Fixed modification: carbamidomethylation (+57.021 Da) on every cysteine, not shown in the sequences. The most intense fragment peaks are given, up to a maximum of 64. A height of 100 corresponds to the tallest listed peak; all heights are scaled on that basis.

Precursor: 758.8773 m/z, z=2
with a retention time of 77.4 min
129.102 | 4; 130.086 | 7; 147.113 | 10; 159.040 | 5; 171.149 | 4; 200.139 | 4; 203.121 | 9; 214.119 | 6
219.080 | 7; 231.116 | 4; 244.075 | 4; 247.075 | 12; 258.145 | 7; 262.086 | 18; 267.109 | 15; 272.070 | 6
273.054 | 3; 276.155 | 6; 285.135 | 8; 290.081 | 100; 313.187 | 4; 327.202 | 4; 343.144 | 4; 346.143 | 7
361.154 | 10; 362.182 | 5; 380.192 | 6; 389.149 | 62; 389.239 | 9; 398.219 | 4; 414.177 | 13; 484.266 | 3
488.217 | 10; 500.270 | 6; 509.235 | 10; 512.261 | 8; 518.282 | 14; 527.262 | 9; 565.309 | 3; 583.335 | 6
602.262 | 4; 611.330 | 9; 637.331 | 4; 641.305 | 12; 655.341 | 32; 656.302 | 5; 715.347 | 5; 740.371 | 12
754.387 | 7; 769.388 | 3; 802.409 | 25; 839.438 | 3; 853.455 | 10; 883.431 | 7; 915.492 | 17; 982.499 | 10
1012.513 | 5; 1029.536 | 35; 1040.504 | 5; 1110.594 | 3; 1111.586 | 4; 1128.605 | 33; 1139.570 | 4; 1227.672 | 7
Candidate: [Carbamyl]-DMVVNLFHELEK [0.99]
PTMs: carbamylation on the N-terminus
Monoisotopic mass: 1515.7392 Da
Precursor mass error: +0.6 ppm
Matched intensity: 79%
Backbone bonds with an ion: 11 of 11
Source protein: Tuftelin-interacting protein 11 (TFIP11, Q9UBB9)
Protein positions: 347-358
Ion assignments: 129.102 -> y1-H2O, 130.086 -> y1-NH3, 147.113 -> y1, 159.040 -> b1, 203.121 -> MV-CO internal, 214.119 -> VN internal, 231.116 -> MV internal, 258.145 -> y2-H2O, 262.086 -> a2, 267.109 -> HE internal, 272.070 -> b2-H2O, 276.155 -> y2, 285.135 -> FH internal, 290.081 -> b2, 313.187 -> VVN internal, 327.202 -> VNL internal, 361.154 -> a3, 362.182 -> HEL-H2O internal, 380.192 -> HEL internal, 389.149 -> b3, 389.239 -> y3, 398.219 -> LFH internal, 414.177 -> FHE internal, 488.217 -> b4, 500.270 -> y4-H2O, 509.235 -> HELE internal, 512.261 -> NLFH internal, 518.282 -> y4, 527.262 -> LFHE internal, 602.262 -> b5, 637.331 -> y5-H2O, 655.341 -> y5, 715.347 -> b6, 802.409 -> y6, 915.492 -> y7, 1012.513 -> y8-NH3, 1029.536 -> y8, 1110.594 -> y9-H2O, 1111.586 -> y9-NH3, 1128.605 -> y9, 1227.672 -> y10

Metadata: Taxonomy: Homo sapiens. Recorded for this sample: clinical group: histologically normal; time: adult; material: CD4+ T cells; extract: basic reversed-phase peptide fractionation; method: basic reversed-phase fractionation, LTQ Orbitrap Elite; fraction: 21. Proteolytic enzyme: trypsin. Fragmented using HCD.